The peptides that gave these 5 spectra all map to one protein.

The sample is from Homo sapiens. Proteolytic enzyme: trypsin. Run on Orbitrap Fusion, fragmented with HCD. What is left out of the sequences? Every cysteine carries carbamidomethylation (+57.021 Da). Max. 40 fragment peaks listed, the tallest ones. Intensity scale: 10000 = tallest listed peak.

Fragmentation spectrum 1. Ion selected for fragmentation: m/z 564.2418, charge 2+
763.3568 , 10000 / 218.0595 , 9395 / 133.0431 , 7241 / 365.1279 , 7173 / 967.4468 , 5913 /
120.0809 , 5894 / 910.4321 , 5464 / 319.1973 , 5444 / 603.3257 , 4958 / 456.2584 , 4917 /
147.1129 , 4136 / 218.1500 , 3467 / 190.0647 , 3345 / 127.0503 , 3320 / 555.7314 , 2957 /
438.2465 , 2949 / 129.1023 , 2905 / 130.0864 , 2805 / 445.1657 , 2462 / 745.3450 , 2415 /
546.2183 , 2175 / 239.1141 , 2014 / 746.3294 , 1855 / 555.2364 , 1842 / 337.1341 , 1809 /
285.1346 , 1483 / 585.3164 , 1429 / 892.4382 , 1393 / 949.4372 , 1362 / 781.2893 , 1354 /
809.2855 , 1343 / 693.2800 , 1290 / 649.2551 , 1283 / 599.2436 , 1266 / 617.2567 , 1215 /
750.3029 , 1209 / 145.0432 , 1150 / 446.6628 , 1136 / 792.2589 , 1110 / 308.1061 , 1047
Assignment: CGFCFHTAK
Conf.: 99%
Ion assignments: 120.0809 = immonium F | 129.1023 = y1-H2O | 130.0864 = y1-NH3 | 133.0431 = a1 | 147.1129 = y1 | 190.0647 = a2 | 218.0595 = b2 | 218.1500 = y2 | 239.1141 = int. HT | 285.1346 = int. FH | 308.1061 = int. FC | 319.1973 = y3 | 337.1341 = a3 | 365.1279 = b3 | 438.2465 = y4-H2O | 445.1657 = int. CFH | 446.6628 = b7-H2O²⁺ | 456.2584 = y4 | 555.2364 = prec-H2O²⁺ | 555.7314 = prec-NH3²⁺ | 585.3164 = y5-H2O | 603.3257 = y5 | 745.3450 = y6-H2O | 746.3294 = y6-NH3 | 763.3568 = y6 | 781.2893 = a6 | 809.2855 = b6 | 910.4321 = y7 | 949.4372 = y8-H2O | 967.4468 = y8

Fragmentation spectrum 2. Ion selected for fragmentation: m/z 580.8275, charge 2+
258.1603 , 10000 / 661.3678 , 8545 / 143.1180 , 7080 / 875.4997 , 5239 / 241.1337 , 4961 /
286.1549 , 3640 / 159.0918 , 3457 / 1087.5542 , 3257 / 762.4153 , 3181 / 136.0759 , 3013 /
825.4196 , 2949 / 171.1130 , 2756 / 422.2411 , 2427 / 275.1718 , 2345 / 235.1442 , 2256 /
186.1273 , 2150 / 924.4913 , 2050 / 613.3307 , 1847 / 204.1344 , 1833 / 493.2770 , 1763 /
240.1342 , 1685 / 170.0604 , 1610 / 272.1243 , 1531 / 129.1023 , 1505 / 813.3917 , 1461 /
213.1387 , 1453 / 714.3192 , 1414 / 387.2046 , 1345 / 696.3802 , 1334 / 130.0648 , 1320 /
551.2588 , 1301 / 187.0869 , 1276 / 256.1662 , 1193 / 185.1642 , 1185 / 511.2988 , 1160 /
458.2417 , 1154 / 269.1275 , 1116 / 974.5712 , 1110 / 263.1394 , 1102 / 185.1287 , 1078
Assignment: WVLTPAAFAGK
Conf.: 99%
Ion assignments: 129.1023 = y1-H2O | 159.0918 = immonium W | 204.1344 = y2 | 240.1342 = int. PAA | 258.1603 = a2 | 275.1718 = y3 | 286.1549 = b2 | 387.2046 = int. PAAF | 422.2411 = y4 | 458.2417 = int. PAAFA | 493.2770 = y5 | 661.3678 = y7 | 762.4153 = y8 | 875.4997 = y9 | 974.5712 = y10
Apparently also in the isolation window: GLEAALVYVENAHVAGK, 3+, precursor 580.98. Ions: 171.1130 = b2 | 511.2988 = y5 | 696.3802 = y7 | 825.4196 = y8 | 924.4913 = y9 | 1087.5542 = y10

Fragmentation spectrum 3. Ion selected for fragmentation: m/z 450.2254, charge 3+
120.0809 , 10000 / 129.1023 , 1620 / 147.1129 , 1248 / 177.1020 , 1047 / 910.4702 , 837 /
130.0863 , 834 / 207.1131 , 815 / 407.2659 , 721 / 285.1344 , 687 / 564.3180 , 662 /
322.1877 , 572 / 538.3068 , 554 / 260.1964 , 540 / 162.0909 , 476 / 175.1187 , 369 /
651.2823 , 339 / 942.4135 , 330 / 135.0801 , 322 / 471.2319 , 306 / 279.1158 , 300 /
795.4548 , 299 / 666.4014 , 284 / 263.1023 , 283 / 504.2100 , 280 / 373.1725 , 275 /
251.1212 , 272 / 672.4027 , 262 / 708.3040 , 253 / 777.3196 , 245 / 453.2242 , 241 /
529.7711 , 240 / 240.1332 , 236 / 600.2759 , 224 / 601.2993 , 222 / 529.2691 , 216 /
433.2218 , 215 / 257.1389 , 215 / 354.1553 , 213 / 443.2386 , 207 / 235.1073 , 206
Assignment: FSGFDEKMFLK
Conf.: 99%
Ion assignments: 120.0809 = immonium F | 129.1023 = y1-H2O | 130.0863 = y1-NH3 | 147.1129 = y1 | 207.1131 = a2 | 235.1073 = b2 | 251.1212 = int. MF-CO | 260.1964 = y2 | 263.1023 = int. FD | 279.1158 = int. MF | 373.1725 = int. DEK | 407.2659 = y3 | 504.2100 = int. DEKM | 529.2691 = y8²⁺ | 529.7711 = y8²⁺+i | 538.3068 = y4 | 601.2993 = y10²⁺ | 666.4014 = y5 | 910.4702 = y7 | 942.4135 = b8

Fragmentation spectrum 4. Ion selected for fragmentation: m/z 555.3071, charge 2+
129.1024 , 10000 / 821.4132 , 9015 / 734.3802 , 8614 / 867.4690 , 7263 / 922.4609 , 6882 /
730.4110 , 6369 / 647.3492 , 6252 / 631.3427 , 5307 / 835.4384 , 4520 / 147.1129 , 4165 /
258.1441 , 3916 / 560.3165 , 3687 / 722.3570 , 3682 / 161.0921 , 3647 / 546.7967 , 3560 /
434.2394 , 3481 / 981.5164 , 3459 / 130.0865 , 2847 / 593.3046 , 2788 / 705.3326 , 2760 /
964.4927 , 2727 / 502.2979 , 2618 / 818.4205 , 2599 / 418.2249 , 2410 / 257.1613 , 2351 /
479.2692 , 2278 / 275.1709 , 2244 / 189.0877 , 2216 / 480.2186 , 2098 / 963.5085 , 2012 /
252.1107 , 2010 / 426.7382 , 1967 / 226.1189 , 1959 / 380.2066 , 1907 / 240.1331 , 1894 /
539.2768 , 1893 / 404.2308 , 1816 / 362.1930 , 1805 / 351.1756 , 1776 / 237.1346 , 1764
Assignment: KNHVENLQK
Conf.: 99%
Ion assignments: 129.1024 = y1-H2O | 130.0865 = y1-NH3 | 147.1129 = y1 | 226.1189 = b2-NH3 | 237.1346 = int. HV | 252.1107 = int. NH | 257.1613 = y2-H2O | 258.1441 = y2-NH3 | 275.1709 = y2 | 351.1756 = int. NHV | 362.1930 = b3-H2O | 380.2066 = b3 | 418.2249 = b7²⁺ | 434.2394 = y7²⁺ | 479.2692 = b4 | 480.2186 = int. NHVE | 502.2979 = y4 | 546.7967 = prec-NH3²⁺ | 631.3427 = y5 | 705.3326 = b6-NH3 | 722.3570 = b6 | 730.4110 = y6 | 818.4205 = b7-NH3 | 835.4384 = b7 | 867.4690 = y7 | 963.5085 = b8 | 964.4927 = y8-NH3 | 981.5164 = y8

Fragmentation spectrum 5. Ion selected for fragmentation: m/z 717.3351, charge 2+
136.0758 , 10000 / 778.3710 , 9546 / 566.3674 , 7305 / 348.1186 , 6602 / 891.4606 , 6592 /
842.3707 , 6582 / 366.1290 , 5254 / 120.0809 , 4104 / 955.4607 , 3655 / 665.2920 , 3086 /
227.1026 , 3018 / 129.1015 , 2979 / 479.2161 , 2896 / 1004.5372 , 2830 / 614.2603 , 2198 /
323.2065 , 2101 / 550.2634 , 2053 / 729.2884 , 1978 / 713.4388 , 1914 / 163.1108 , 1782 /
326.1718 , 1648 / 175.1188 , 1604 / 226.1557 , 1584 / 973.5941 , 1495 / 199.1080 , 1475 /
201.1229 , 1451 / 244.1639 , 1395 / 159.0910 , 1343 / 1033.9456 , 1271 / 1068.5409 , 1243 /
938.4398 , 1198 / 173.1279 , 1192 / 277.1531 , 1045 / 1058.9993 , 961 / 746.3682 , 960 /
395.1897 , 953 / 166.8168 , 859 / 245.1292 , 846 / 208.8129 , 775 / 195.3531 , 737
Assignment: DSYLILDEYM[+15.9949]R
Conf.: 99%
Ion assignments: 136.0758 = immonium Y | 175.1188 = y1 | 348.1186 = b3-H2O | 366.1290 = b3 | 479.2161 = b4 | 550.2634 = y4-CH4SO | 614.2603 = y4 | 665.2920 = y5-CH4SO | 729.2884 = y5 | 778.3710 = y6-CH4SO | 842.3707 = y6 | 891.4606 = y7-CH4SO | 938.4398 = y7-NH3 | 955.4607 = y7 | 1004.5372 = y8-CH4SO | 1068.5409 = y8

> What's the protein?
S-adenosylmethionine-dependent nucleotide dehydratase RSAD2 (RSAD2, Q8WXG1).

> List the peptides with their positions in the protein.
WVLTPAAFAGK (2-12), CGFCFHTAK (87-95), KNHVENLQK (198-206), DSYLILDEYMR (299-309), FSGFDEKMFLK (335-345).

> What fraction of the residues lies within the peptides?
They cover 14% of the protein, 51 of its 361 residues.